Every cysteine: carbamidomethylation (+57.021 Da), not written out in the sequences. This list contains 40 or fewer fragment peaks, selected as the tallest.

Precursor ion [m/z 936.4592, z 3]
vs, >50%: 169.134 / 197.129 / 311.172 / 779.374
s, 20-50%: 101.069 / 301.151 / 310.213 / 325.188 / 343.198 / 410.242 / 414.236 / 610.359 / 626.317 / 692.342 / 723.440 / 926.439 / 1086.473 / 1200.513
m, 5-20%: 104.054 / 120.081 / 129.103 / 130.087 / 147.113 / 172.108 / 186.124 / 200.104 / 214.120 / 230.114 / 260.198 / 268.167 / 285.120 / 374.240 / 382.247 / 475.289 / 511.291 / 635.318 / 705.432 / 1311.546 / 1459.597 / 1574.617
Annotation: {"immonium M": 104.054, "immonium F": 120.081, "y1-H2O": 129.103, "y1-NH3": 130.087, "y1": 147.113, "internal-QA-CO": 172.108, "internal-VN-CO": 186.124, "b2-H2O": 197.129, "internal-QA": 200.104, "internal-VN": 214.120, "internal-TQ": 230.114, "y2": 260.198, "internal-APV": 268.167, "internal-TQA": 301.151, "internal-PVI": 310.213, "internal-PVN": 311.172, "b3-H2O": 325.188, "b3": 343.198, "y3": 374.240, "internal-PVNV": 410.242, "b4": 414.236, "y4": 475.289, "b5": 511.291, "b6": 610.359, "internal-PVNVTD": 626.317, "y5": 635.318, "y6": 692.342, "b7-H2O": 705.432, "b7": 723.440, "y7": 779.374, "y8": 926.439, "y9": 1086.473, "y10": 1200.513, "y11-NH3": 1311.546}
Best match: LTQAPVIPVNVTDMQNCFSGCTNLK (prob. 99%)
Share of listed intensity explained: 84%
Backbone bonds with an ion: 15 of 24
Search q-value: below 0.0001
Source protein: Leucine rich repeat-containing protein (HMPREF9195_00180, A0AA87TG20)
Neutral mass: 2806.356 Da
Residues the ladder does not order: L1-Q3, P8-Q15

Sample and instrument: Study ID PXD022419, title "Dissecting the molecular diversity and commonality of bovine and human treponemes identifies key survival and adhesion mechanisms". Conditions of this sample: material: cell pellet. Enzyme: trypsin. The spectra were recorded on Q Exactive.